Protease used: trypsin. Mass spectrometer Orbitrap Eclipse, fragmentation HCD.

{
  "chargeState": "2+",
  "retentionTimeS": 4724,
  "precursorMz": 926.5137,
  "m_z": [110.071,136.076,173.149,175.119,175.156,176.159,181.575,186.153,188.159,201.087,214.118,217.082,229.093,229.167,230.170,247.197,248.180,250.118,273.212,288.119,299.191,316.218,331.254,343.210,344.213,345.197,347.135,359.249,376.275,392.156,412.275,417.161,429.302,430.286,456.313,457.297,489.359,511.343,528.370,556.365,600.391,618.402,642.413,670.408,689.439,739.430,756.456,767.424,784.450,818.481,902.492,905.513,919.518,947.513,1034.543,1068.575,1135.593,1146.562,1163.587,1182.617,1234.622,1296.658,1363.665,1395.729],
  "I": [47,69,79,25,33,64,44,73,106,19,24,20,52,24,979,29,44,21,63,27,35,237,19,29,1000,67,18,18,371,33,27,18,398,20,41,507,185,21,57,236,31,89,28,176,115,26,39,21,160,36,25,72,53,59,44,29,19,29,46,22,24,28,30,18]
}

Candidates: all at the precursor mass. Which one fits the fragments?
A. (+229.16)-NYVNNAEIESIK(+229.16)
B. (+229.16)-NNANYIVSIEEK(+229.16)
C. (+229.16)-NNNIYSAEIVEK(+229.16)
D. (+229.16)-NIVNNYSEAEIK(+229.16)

It is D, (+229.16)-NIVNNYSEAEIK(+229.16).

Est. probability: 99%
Fragment assignments: 136.076 is Imm-Y, 201.087 is internal EA, 214.118 is internal VN, 217.082 is internal SE, 229.093 is internal NN, 230.170 is intact tag, 288.119 is internal SEA, 316.218 is a1, 344.213 is b1, 359.249 is y1-NH3, 376.275 is y1, 392.156 is internal NNY, 417.161 is internal SEAE, 429.302 is a2, 457.297 is b2, 489.359 is y2, 528.370 is a3, 556.365 is b3, 600.391 is y3-H2O, 618.402 is y3, 642.413 is a4, 670.408 is b4, 689.439 is y4, 756.456 is a5, 767.424 is b5-NH3, 784.450 is b5, 818.481 is y5, 905.513 is y6, 919.518 is a6, 947.513 is b6, 1034.543 is b7, 1068.575 is y7, 1135.593 is a8, 1146.562 is b8-NH3, 1163.587 is b8, 1182.617 is y8, 1234.622 is b9, 1296.658 is y9, 1363.665 is b10, 1395.729 is y10